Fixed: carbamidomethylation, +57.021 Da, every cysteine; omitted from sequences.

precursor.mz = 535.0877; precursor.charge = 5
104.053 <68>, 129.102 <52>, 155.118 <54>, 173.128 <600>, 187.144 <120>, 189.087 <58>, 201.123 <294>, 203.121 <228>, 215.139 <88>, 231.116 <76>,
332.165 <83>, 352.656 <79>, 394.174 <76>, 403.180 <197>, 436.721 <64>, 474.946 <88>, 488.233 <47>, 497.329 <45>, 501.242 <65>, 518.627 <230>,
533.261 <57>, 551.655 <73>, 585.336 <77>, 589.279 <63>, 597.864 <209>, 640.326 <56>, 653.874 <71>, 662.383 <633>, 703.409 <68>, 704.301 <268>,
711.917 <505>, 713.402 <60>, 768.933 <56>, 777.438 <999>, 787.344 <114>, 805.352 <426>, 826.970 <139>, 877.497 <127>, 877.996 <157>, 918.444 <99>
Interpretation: M(ox)RPSTDTITVMVENSHGLRVRKK (prob. 0.99)
PTMs: oxidation on M1 | Molecular formula: C111H195N37O35S2 | Calculated monoisotopic mass: 2670.4058 Da | Error: -1.4 ppm | Explained intensity: 96% | Stretches of unproven order: M1-S4, N14-S15, H16-K23
Annotation: 497.329: y8++ | 597.864: y10++ | 662.383: y11++ | 711.917: y12++ | 474.946: y12+++ | 777.438: y13++ | 518.627: y13+++ | 826.970: y14++ | 551.655: y14+++ | 877.497: y15++ | 585.336: y15+++ | 488.233: b4 | 589.279: b5 | 704.301: b6 | 352.656: b6++ | 805.352: b7 | 403.180: b7++ | 918.444: b8 | 129.102: y1-H2O | 653.874: y11-NH3++ | 703.409: y12-NH3++ | 768.933: y13-NH3++ | 787.344: b7-H2O | 394.174: b7-H2O++ | 501.242: b9-H2O++ | 173.128: int(TV-CO) | 187.144: int(TI-CO) | 189.087: int(ST) | 201.123: int(TV) | 203.121: int(VM-CO) | 215.139: int(TI) | 231.116: int(VM) | 332.165: int(TVM) | 104.053: imm. M | 877.996: y15++ M+1

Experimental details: The sample was obtained from Homo sapiens. Proteolysis: trypsin. How were the ions fragmented? By HCD.